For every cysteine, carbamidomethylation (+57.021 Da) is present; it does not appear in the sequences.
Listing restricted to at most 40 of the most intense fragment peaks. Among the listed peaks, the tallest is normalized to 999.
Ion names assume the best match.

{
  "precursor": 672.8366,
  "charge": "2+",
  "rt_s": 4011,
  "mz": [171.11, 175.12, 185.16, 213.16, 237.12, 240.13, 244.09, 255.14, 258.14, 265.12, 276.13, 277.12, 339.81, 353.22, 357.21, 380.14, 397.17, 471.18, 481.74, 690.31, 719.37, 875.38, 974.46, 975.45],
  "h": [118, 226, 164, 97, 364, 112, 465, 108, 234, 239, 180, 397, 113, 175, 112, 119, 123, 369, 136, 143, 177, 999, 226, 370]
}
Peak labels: y1 175.12, y6 690.31, y8 875.38, y9 974.46, b2 171.11, b3 258.14, b3-H2O 240.13, b4-H2O 353.22, internal GSLV 357.21
Plausible peptides:
  LGSLVGQEEEGAR: 90%
Modifications: none
Theoretical neutral mass: 1343.6681 Da
Precursor error: -7.0 ppm
Share of listed intensity explained: 41%
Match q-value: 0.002
Organism: Pseudomonas aeruginosa
Measured neutral mass: 1343.659 Da

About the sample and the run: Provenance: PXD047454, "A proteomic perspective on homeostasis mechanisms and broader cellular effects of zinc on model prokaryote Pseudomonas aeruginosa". Species: Pseudomonas aeruginosa PAO1. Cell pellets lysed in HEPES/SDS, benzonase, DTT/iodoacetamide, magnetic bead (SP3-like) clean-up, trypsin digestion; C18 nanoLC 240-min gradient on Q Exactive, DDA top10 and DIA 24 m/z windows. Sample details: material: cells; medium: M9 minimal medium; time: 16 h (mid-log phase). Digest: trypsin. The data come from Q Exactive.